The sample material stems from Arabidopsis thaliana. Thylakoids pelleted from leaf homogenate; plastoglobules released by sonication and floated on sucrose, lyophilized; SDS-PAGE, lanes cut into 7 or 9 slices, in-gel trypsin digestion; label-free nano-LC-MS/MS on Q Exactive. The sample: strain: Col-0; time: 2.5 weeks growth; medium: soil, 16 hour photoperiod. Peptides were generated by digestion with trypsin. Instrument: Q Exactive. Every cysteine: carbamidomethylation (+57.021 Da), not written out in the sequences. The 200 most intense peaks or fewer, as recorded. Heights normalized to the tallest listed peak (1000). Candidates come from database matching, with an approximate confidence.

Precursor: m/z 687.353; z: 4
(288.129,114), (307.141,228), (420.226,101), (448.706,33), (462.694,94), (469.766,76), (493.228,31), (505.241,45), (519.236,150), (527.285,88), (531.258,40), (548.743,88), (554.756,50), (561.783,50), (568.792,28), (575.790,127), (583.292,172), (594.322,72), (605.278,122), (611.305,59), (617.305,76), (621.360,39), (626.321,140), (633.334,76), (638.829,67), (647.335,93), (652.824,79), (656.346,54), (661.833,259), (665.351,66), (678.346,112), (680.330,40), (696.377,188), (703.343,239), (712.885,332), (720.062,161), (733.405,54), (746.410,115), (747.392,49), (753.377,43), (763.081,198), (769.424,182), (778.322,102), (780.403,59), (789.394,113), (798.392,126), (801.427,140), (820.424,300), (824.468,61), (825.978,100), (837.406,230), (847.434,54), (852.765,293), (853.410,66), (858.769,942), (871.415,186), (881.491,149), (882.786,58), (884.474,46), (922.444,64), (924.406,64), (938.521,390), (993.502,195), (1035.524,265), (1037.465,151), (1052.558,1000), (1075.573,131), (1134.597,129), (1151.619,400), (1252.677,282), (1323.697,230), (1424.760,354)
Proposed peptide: TADGDEGGKHQLITATVNGGKLYICK
Probability correct: 99%
Molecular formula: C117H192N34O40S; Calculated mass: 2745.3756 Da; Bond coverage: 19 of 25; Measured neutral mass: 2745.383 Da; Residues whose order the peaks leave open: T1-A2, G7-Q11, C25-K26
Ion assignments: {"307.141": "y2", "420.226": "y3", "469.766": "y8²⁺", "548.743": "b11²⁺", "583.292": "y4", "605.278": "b12²⁺", "652.824": "b13-H2O²⁺", "661.833": "b13²⁺", "696.377": "y5", "703.343": "b14-H2O²⁺", "712.885": "y13²⁺", "720.062": "y20³⁺", "763.081": "y21³⁺", "769.424": "y14²⁺", "789.394": "b16-H2O²⁺", "798.392": "b16²⁺", "801.427": "y22³⁺", "820.424": "y23³⁺", "824.468": "y6", "825.978": "y15²⁺", "858.769": "y24³⁺", "881.491": "y7", "938.521": "y8", "1035.524": "y9-NH3", "1052.558": "y9", "1134.597": "y10-NH3", "1151.619": "y10", "1252.677": "y11", "1323.697": "y12", "1424.760": "y13"}